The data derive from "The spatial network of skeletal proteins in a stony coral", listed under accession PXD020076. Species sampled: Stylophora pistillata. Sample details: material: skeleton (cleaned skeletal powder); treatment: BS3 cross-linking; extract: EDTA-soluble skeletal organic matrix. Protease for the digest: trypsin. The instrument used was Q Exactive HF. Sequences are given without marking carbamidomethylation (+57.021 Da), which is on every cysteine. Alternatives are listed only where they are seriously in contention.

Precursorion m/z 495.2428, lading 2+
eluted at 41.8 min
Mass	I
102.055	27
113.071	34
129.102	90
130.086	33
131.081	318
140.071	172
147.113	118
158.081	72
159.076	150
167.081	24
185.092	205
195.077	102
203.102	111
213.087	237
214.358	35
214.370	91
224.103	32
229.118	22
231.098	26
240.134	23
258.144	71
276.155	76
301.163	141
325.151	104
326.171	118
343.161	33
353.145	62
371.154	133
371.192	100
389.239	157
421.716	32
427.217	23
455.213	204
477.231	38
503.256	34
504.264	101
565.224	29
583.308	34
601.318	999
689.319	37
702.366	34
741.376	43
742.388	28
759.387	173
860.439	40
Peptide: ETGTPDLEK
Match probability: 99%
PTMs: none
Molecular formula: C41H68N10O18
Calculated monoisotopic mass: 988.4713 Da
Precursor error: -0.3 ppm
Intensity explained: 76%
From protein: Collagen alpha-6(VI) chain (COL6A6, A0A2B4SLF6)
Taxon: Stylophora pistillata
Observed mass: 988.471 Da
Ion assignments:
147.11  y(1)
276.16  y(2)
389.24  y(3)
504.26  y(4)
601.32  y(5)
301.16  y(5)++
702.37  y(6)
759.39  y(7)
860.44  y(8)
231.10  b(2)
129.10  y(1)-H2O
130.09  y(1)-NH3
258.14  y(2)-H2O
583.31  y(5)-H2O
741.38  y(7)-H2O
371.19  y(7)-H2O++
421.72  y(8)-H2O++
213.09  b(2)-H2O
371.15  b(4)-H2O
102.06  a(1)
203.10  a(2)
131.08  internal TG-CO
159.08  internal TG
229.12  internal DL
326.17  internal PDL
427.22  internal TPDL
455.21  internal PDLE